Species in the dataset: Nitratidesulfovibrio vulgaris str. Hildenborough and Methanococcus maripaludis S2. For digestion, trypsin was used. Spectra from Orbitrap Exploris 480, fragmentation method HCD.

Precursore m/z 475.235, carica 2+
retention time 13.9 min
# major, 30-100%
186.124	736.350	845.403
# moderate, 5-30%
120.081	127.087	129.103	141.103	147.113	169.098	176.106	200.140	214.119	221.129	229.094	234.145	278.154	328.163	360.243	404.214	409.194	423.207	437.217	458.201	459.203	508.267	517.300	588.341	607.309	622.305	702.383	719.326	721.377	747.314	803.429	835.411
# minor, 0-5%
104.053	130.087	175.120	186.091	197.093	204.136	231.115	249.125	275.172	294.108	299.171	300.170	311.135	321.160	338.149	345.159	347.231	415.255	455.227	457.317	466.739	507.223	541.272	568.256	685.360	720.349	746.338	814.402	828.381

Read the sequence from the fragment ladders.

The precursor sits at m/z 475.235 with charge 2+, so the neutral mass is 948.455 Da.

y series (read from the C-terminus; start 19.018, water plus a proton):
y1 147.113: +128.095 = K
y2 278.154: +131.041 = M
y3 409.194: +131.040 = M
y4 508.267: +99.073 = V
y5 622.305: +114.038 = N
y6 736.350: +114.045 = N
y7 835.411: +99.061 = V
Delta (MH+ - last y): 114.05 = N

b series, reading in from the N-terminus, initial value a proton (1.007):
b2 214.119: +213.112 = perhaps G + R, or N + V (order unknown)
b3 328.163: +114.044 = N
b5 541.272: +213.109 = perhaps G + R, or N + V (order unknown)
Remainder from the last b ion to MH+ minus water: 390.18 = a gap, not read here

Peptide match NVNNVMMK; calc. mass 948.452 Da.

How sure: 0.99
Peak identities:
- a2, 186.124
- y6, 736.350
- b3, 328.163
- y3, 409.194
- b2, 214.119
- y1, 147.113
- y2, 278.154
- y5, 622.305
- y6-NH3, 719.326
- internal NN, 229.094
- y1-H2O, 129.103
- internal NNVM, 459.203
- y4, 508.267
- y7, 835.411
- y1-NH3, 130.087
- internal NVM, 345.159
- b3-NH3, 311.135
- immonium M, 104.053
- b5, 541.272
- b2-NH3, 197.093
- internal VM, 231.115
- a3, 300.170
Another precursor seems to contribute: FTNAIEAGK/2 at m/z 475.75, with y2 204.136, b2 249.125, y3 275.172, y4 404.214, y5 517.300, y7 702.383, y8 803.429